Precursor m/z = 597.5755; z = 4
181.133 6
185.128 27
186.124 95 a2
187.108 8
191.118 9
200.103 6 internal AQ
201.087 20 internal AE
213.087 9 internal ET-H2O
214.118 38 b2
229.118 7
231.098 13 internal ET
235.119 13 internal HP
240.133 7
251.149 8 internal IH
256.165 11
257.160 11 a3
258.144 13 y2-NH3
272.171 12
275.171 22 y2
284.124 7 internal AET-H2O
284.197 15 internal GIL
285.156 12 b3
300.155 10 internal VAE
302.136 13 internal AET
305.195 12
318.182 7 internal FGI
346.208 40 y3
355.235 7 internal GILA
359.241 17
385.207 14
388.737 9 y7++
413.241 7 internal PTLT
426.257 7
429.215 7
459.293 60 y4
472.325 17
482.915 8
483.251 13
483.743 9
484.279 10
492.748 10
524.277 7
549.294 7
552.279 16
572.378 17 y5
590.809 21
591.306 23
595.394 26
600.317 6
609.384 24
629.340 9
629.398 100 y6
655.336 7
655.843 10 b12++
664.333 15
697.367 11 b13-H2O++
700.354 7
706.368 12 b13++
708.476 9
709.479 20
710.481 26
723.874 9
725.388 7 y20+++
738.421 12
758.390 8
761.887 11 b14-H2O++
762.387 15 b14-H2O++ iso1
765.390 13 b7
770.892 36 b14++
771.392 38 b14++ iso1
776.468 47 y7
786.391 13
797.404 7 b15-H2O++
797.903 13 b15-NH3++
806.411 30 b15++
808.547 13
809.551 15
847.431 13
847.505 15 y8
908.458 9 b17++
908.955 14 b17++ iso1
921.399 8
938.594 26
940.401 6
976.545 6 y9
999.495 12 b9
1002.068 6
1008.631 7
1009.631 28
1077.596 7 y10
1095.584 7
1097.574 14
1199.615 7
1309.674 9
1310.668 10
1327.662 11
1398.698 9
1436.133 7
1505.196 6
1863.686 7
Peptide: NVAETIHPHPTLTEAFGILAQK (near certain)
PTMs: none
Calculated mass: 2386.2645 Da
Explained intensity: 56%
Bonds covered: 13 of 21
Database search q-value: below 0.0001
Protein match: Dihydrolipoamide dehydrogenase (lpd-2, Q8KB36)
Position in protein: 441-462
Residues the ladder does not order: N1-V2, E4-H7, P8-H9, P10-L12, Q21-K22
Probable co-eluting peptide: ALAEVLPLIPR, charge 2, m/z 596.38; its peaks: 185.128 (b2), 256.165 (b3), 272.171 (y2), 385.207 (b4), 484.279 (b5), 595.394 (y5), 708.476 (y6)

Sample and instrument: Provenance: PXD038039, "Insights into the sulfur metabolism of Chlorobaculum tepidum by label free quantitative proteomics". The sample comes from Chlorobaculum tepidum TLS. Recorded for this sample: material: whole cell lysate; time: 40 hours post incubation. Digestion enzyme: trypsin. Fragmentation method: HCD.